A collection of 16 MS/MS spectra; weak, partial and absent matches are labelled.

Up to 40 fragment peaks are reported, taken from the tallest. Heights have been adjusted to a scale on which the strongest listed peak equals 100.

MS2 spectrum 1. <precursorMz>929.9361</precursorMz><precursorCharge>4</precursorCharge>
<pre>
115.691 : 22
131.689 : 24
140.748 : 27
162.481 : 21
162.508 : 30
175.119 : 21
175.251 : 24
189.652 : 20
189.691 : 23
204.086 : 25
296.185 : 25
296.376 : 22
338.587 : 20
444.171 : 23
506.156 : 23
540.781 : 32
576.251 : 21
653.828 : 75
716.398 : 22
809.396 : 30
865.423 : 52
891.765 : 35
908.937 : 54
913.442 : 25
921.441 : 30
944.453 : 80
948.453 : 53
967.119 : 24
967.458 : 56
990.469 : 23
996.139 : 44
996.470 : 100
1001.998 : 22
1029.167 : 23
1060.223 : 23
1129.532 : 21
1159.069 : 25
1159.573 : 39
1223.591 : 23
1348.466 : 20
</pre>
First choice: GEEQSTVSGGGGPQESQTLASGTAGHPEPPRPQGDSAR - very likely
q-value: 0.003; From protein: E3 ubiquitin-protein ligase RNF217 (RNF217, Q8TC41); Taxon: Homo sapiens
Ion assignments: 175.119 = y1, 444.171 = b4, 540.781 = y10^2, 653.828 = y12^2, 865.423 = y17^2, 908.937 = y18^2, 944.453 = y19^2, 967.119 = y30^3, 967.458 = y30^3 M+1, 996.139 = y31^3, 996.470 = b31^3, 1029.167 = y32^3, 1159.069 = y23^2, 1159.573 = y23^2 M+1, 1223.591 = y24^2

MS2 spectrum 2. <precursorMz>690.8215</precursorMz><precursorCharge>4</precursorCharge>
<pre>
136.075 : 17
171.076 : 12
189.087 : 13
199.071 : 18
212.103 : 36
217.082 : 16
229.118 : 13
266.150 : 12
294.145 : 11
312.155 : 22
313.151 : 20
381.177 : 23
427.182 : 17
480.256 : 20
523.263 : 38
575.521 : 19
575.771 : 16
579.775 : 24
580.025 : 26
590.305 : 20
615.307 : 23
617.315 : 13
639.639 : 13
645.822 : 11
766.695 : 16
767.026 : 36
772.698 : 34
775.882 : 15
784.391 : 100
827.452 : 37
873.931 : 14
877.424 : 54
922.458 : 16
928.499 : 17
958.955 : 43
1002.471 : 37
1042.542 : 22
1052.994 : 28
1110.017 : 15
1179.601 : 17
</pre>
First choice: ESLDPNTSYGEPYQHNTPLHYAAR - near certain
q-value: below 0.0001; From protein: Ankyrin repeat and IBR domain-containing protein 1 (ANKIB1, Q9P2G1); Taxon: Homo sapiens
Ion assignments: 136.075 = imm. Y, 189.087 = a2, 199.071 = b2-H2O, 212.103 = internal PN, 217.082 = b2, 229.118 = internal LD, 312.155 = b3-H2O, 313.151 = internal PNT, 427.182 = b4-H2O, 480.256 = y4, 523.263 = y13^3, 590.305 = y10^2, 617.315 = y5, 639.639 = y16^3, 645.822 = y11-NH3^2, 772.698 = y20^3, 775.882 = y13-NH3^2, 784.391 = y13^2, 827.452 = y7, 877.424 = y15^2, 928.499 = y8, 958.955 = y16^2, 1002.471 = y17^2, 1042.542 = y9, 1052.994 = y18^2, 1110.017 = y19^2, 1179.601 = y10

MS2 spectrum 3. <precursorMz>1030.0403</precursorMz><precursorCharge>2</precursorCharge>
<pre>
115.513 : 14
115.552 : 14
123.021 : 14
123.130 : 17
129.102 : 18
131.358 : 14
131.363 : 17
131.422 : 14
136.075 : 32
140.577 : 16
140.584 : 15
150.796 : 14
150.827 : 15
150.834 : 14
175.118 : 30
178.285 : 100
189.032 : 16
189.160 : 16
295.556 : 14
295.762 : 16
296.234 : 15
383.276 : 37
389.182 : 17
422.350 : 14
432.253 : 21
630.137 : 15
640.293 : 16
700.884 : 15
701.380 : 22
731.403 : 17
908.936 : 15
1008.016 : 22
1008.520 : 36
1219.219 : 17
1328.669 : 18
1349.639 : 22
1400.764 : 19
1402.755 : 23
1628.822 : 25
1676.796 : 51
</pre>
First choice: LIRPMVTVEC[+57.0215]EVAEVTGR - very likely
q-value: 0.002; From protein: Sialidase-3 (NEU3, Q9UQ49); Taxon: Homo sapiens
Ion assignments: 175.118 = y1, 383.276 = b3, 432.253 = y4, 731.403 = y7, 1328.669 = b11, 1349.639 = y12, 1676.796 = y15

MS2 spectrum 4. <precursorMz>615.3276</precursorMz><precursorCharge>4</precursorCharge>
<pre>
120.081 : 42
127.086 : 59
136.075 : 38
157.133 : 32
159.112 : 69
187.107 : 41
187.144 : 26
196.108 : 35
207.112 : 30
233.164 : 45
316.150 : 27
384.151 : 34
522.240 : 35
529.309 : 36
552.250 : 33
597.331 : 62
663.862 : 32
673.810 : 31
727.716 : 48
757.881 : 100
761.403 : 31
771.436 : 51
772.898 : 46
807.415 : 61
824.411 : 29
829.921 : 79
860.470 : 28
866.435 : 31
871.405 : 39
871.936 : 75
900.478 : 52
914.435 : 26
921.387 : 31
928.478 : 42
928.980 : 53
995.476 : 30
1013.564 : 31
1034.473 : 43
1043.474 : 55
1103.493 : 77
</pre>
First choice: IFQTLLEVSASQDKTLTAEHAR - toss-up
Ion assignments: 120.081 = imm. F, 233.164 = a2, 316.150 = internal EVS, 757.881 = y14^2, 807.415 = y15^2, 871.936 = y16^2, 928.478 = y17^2, 928.980 = y17^2 M+1, 1013.564 = b9-H2O

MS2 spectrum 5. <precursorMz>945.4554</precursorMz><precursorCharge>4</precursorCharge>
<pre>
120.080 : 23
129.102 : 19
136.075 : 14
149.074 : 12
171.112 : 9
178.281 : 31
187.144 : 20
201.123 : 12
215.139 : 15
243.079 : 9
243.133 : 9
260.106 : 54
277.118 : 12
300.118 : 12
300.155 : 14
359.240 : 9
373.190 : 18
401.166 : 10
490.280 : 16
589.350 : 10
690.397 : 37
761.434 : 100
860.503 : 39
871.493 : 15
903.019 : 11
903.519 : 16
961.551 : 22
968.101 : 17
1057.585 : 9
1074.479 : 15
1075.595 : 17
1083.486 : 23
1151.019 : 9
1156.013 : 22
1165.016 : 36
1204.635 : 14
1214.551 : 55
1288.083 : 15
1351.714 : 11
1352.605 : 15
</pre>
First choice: GLEVTDDSPKYNYHLDSSGSYVFENTVATVMALR - very likely
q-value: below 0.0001; From protein: Alanine--tRNA ligase, cytoplasmic (AARS1, P49588); Taxon: Homo sapiens
Ion assignments: 120.080 = imm. F, 136.075 = imm. Y, 171.112 = b2, 201.123 = internal VT, 215.139 = internal LE-CO, 243.133 = internal LE, 277.118 = internal FE, 300.118 = internal DSP, 300.155 = b3, 359.240 = y3, 490.280 = y4, 589.350 = y5, 690.397 = y6, 761.434 = y7, 860.503 = y8, 961.551 = y9, 1057.585 = y10-H2O, 1074.479 = b20-H2O^2, 1075.595 = y10, 1083.486 = b20^2, 1156.013 = b21-H2O^2, 1165.016 = b21^2, 1204.635 = y11, 1214.551 = b22^2, 1288.083 = b23^2, 1351.714 = y12, 1352.605 = b24^2

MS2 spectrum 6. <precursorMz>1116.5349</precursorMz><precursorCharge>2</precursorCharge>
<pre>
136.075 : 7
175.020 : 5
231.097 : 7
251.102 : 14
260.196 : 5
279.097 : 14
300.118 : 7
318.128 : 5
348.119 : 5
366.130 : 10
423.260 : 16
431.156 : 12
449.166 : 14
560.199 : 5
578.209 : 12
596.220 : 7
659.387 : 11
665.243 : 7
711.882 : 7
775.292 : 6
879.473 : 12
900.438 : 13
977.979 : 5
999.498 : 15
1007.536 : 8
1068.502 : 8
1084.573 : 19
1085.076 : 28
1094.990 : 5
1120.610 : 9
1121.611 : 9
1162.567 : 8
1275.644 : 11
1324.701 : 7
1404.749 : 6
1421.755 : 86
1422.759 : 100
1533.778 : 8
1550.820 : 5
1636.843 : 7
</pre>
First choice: DYSTESQPGFIQGYHVYLK - near certain
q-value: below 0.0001; From protein: Oncostatin-M-specific receptor subunit beta (OSMR, Q99650); Taxon: Homo sapiens
Ion assignments: 136.075 = imm. Y, 231.097 = internal TE, 251.102 = a2, 260.196 = y2, 279.097 = b2, 300.118 = internal STE-H2O, 318.128 = internal STE, 348.119 = b3-H2O, 366.130 = b3, 423.260 = y3, 449.166 = b4-H2O, 578.209 = b5-H2O, 596.220 = b5, 659.387 = y5, 665.243 = b6-H2O, 879.473 = y7, 1007.536 = y8, 1120.610 = y9, 1121.611 = y9 M+1, 1324.701 = y11, 1421.755 = y12, 1422.759 = y12 M+1, 1636.843 = y14

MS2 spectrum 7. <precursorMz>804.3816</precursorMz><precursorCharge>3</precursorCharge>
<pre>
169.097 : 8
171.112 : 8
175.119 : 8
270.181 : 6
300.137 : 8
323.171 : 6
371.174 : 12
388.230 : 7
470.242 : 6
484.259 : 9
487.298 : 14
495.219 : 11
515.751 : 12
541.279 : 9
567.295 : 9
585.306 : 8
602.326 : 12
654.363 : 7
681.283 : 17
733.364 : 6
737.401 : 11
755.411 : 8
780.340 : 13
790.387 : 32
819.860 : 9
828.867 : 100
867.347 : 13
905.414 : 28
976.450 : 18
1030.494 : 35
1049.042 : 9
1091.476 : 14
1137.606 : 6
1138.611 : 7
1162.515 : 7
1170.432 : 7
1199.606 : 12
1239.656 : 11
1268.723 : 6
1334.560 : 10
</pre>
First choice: VAPAMALTPPQGDADADGMDVNVR - near certain
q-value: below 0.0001; From protein: Neurogenic locus notch homolog protein 3 (NOTCH3, Q9UM47); Taxon: Homo sapiens
Ion assignments: 169.097 = internal AP, 171.112 = b2, 175.119 = y1, 300.137 = internal PAM, 323.171 = internal PPQ, 371.174 = internal APAM, 388.230 = y3, 470.242 = b5, 484.259 = internal PAMAL, 487.298 = y4, 495.219 = internal PPQGD, 541.279 = b6, 585.306 = internal PAMALT, 602.326 = y5, 654.363 = b7, 733.364 = y6, 737.401 = b8-H2O, 755.411 = b8, 780.340 = y15^2, 790.387 = y7, 819.860 = y16-H2O^2, 828.867 = y16^2, 905.414 = y8, 976.450 = y9, 1091.476 = y10, 1162.515 = y11, 1334.560 = y13

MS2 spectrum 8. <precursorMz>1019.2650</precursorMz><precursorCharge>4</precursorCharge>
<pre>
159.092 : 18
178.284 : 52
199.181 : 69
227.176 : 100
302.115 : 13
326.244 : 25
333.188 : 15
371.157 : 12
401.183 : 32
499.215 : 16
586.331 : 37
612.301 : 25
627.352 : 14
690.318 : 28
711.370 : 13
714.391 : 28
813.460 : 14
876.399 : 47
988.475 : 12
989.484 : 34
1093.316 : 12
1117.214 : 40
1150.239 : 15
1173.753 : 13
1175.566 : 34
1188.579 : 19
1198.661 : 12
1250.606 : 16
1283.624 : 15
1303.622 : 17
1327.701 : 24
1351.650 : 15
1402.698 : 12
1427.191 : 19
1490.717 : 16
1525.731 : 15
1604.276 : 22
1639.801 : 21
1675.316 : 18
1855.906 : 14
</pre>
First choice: IIVWDVAAGVAQC[+57.0215]EIQEHAKPIQDVQWLWNQDASR - very likely
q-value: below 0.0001; From protein: WD repeat-containing protein 11 (WDR11, Q9BZH6); Taxon: Homo sapiens
Ion assignments: 159.092 = imm. W, 199.181 = a2, 227.176 = b2, 302.115 = internal WD, 326.244 = b3, 333.188 = y3, 401.183 = internal VWD, 627.352 = b5, 690.318 = y6, 876.399 = y7, 989.484 = y8, 1175.566 = y9, 1303.622 = y10, 1402.698 = y11, 1525.731 = y25^2, 1855.906 = y15

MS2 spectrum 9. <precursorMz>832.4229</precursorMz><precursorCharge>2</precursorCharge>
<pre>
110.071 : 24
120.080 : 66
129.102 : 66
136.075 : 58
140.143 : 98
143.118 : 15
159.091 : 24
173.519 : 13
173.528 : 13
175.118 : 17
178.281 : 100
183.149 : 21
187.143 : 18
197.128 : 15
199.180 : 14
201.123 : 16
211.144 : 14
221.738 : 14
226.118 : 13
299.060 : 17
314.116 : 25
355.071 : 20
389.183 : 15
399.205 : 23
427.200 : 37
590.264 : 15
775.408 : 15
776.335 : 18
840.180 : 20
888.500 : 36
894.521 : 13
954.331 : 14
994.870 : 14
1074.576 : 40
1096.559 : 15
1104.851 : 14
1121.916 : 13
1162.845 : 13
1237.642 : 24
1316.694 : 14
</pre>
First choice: [-17.0265]-QAMLYWLQQLQMK - very likely
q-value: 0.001; From protein: TBC1 domain family member 2A (TBC1D2, Q9BYX2); Taxon: Homo sapiens
Ion assignments: 129.102 = y1-H2O, 136.075 = imm. Y, 159.091 = imm. W, 314.116 = b3, 389.183 = y3-NH3, 399.205 = a4, 427.200 = b4, 590.264 = b5, 775.408 = y6, 776.335 = b6, 888.500 = y7, 1074.576 = y8, 1237.642 = y9

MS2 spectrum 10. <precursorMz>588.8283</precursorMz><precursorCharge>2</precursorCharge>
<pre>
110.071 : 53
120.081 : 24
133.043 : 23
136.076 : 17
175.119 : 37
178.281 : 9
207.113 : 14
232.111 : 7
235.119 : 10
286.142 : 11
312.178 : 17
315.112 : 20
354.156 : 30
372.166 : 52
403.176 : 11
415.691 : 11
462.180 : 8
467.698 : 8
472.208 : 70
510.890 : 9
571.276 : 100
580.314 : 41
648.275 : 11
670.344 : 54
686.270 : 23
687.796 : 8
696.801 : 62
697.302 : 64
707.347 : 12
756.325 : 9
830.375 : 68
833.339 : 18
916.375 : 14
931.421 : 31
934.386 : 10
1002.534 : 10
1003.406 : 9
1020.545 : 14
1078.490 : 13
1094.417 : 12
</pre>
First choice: RQEFLASVAR - toss-up
Ion assignments: 120.081 = imm. F, 175.119 = y1, 580.314 = p-NH3^2, 1002.534 = b9, 1020.545 = y9

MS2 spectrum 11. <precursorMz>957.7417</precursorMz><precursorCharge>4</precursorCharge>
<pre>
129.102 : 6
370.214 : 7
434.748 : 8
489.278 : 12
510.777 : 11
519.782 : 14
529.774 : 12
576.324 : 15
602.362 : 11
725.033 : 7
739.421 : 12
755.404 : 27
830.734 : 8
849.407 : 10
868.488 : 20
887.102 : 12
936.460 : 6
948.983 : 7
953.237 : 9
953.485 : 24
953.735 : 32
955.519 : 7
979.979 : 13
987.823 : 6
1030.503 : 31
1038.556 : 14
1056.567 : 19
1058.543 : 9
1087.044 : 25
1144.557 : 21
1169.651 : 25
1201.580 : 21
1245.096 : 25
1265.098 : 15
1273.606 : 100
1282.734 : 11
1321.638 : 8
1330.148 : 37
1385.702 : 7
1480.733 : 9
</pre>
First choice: KVDQNGIISTLLGSNDLTSARPLTC[+57.0215]DTSMHISQVR - near certain
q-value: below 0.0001; From protein: Teneurin-3 (TENM3, Q9P273); Taxon: Homo sapiens
Ion assignments: 370.214 = y6^2, 434.748 = b8^2, 489.278 = y4, 519.782 = b10-H2O^2, 529.774 = y9^2, 576.324 = b11-H2O^2, 602.362 = y5, 725.033 = y19^3, 739.421 = y6, 755.404 = b7, 849.407 = y23^3, 868.488 = b8, 887.102 = y24^3, 936.460 = y16^2, 953.237 = p-H2O^4, 953.485 = p-NH3^4, 953.735 = p-NH3^4 M+1, 955.519 = b9, 979.979 = y17^2, 1030.503 = y18^2, 1038.556 = b10-H2O, 1056.567 = b10, 1058.543 = y9, 1087.044 = y19^2, 1144.557 = y20^2, 1169.651 = b11, 1201.580 = y21^2, 1245.096 = y22^2, 1265.098 = y23-NH3^2, 1273.606 = y23^2, 1282.734 = b12, 1321.638 = y24-NH3^2, 1330.148 = y24^2, 1385.702 = b26^2, 1480.733 = y27^2

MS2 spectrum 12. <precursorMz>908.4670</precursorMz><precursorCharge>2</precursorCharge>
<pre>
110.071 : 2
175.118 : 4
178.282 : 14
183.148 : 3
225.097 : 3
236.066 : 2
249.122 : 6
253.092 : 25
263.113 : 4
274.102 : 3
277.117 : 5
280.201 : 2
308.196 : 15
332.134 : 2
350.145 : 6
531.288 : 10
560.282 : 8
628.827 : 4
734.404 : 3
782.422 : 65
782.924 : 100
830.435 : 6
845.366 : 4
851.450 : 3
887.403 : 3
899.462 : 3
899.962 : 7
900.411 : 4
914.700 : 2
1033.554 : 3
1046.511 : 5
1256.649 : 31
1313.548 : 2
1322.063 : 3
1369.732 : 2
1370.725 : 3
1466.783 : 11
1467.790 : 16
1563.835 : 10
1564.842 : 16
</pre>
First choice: DHPPIPITDLADNIER - near certain
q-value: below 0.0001; From protein: Receptor-type tyrosine-protein phosphatase F (PTPRF, P10586); Taxon: Homo sapiens
Ion assignments: 110.071 = imm. H, 175.118 = y1, 225.097 = a2, 253.092 = b2, 308.196 = internal PPI, 332.134 = b3-H2O, 350.145 = b3, 531.288 = y4, 560.282 = b5, 628.827 = y11^2, 782.422 = y14^2, 782.924 = y14^2 M+1, 830.435 = y7, 899.462 = p-H2O^2, 1046.511 = y9, 1256.649 = y11, 1369.732 = y12, 1370.725 = y12 M+1, 1466.783 = y13, 1467.790 = y13 M+1, 1563.835 = y14, 1564.842 = y14 M+1

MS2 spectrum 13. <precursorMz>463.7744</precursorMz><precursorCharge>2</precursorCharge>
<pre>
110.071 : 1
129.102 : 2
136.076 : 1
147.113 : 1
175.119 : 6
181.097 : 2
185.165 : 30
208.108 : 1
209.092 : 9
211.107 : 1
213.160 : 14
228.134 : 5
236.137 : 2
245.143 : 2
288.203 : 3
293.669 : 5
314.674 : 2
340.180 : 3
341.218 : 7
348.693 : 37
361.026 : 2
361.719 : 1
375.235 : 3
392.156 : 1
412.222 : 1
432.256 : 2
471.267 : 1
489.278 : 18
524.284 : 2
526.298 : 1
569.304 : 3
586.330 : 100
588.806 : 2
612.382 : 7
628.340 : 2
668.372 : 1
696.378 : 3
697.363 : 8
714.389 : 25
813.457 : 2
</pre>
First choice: VSQPVQLR - likely
Ion assignments: 175.119 = y1, 288.203 = y2, 412.222 = b4, 612.382 = y5

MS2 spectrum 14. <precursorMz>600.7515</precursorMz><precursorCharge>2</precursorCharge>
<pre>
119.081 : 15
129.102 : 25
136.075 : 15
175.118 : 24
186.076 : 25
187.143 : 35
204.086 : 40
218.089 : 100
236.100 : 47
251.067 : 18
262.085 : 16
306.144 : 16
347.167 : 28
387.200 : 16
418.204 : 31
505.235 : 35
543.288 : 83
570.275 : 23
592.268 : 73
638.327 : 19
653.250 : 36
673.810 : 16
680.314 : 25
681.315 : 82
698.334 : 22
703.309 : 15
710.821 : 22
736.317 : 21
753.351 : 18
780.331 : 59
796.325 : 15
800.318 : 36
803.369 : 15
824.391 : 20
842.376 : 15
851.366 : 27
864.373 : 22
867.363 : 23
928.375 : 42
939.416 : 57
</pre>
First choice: TC[+57.0215]DADASGTFR - very likely
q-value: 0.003; From protein: Telomerase protein component 1 (TEP1, Q99973); Taxon: Homo sapiens
Ion assignments: 175.118 = y1, 262.085 = b2, 638.327 = y6, 753.351 = y7, 824.391 = y8, 939.416 = y9

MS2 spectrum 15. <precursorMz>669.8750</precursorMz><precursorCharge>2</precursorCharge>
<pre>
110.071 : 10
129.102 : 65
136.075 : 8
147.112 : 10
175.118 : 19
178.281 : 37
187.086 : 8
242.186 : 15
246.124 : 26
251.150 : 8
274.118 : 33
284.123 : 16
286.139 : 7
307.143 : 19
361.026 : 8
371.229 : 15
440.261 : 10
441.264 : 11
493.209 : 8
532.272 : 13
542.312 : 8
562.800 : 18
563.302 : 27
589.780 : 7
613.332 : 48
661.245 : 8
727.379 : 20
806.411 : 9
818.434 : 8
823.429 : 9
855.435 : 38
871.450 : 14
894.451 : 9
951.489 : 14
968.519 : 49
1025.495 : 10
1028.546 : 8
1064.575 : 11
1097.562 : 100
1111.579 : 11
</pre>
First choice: IKEIQYEIFR - near certain
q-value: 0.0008; From protein: Teneurin-3 (TENM3, Q9P273); Taxon: Homo sapiens
Ion assignments: 136.075 = imm. Y, 175.118 = y1, 242.186 = b2, 371.229 = b3, 613.332 = y9^2, 727.379 = y5, 855.435 = y6, 951.489 = y7-NH3, 968.519 = y7, 1097.562 = y8

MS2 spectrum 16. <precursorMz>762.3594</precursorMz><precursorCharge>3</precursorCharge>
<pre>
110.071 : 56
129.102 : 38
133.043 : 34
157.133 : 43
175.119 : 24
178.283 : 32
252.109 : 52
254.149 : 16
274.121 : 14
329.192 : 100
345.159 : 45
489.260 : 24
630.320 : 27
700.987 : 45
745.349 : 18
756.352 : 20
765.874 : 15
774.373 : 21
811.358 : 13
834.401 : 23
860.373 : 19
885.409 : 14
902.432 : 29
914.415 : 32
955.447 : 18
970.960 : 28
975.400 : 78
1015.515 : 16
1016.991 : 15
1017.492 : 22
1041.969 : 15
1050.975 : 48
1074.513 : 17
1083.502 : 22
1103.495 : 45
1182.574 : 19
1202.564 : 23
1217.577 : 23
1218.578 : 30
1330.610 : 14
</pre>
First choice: ALC[+57.0215]LC[+57.0215]HTVQVKDDDSVDGPR - near certain
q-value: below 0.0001; From protein: Phospholipid-transporting ATPase IH (ATP11A, P98196); Taxon: Homo sapiens
Ion assignments: 110.071 = imm. H, 133.043 = imm. C(cam), 157.133 = a2, 175.119 = y1, 274.121 = internal LC[+57.0215], 329.192 = y3, 345.159 = b3, 630.320 = y6, 700.987 = y18^3, 745.349 = y7, 756.352 = p-H2O^3, 765.874 = y14^2, 834.401 = y15^2, 860.373 = y8, 914.415 = y16^2, 955.447 = b8, 970.960 = y17^2, 975.400 = y9, 1041.969 = y18-H2O^2, 1050.975 = y18^2, 1083.502 = b9, 1103.495 = y10, 1182.574 = b10, 1202.564 = y11, 1330.610 = y12

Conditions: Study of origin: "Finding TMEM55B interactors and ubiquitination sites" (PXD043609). The origin of the sample is Homo sapiens. The study asks how the lysosomal protein TMEM55B coordinates cellular responses to oxidative stress. GFP-tagged TMEM55B (wild type or the PPXY-motif mutant P66A) was immunoprecipitated from U2OS cells treated with or without sodium arsenite, and the interactors and ubiquitination sites of TMEM55B were identified by mass spectrometry. Conditions of this sample: strain: U2OS; material: cells; genotype: overexpression of TMEM55B-GFP; extract: GFP immunoprecipitation, gel bands. The proteins underwent trypsin digestion. Data were collected with HCD fragmentation on Orbitrap Fusion Lumos.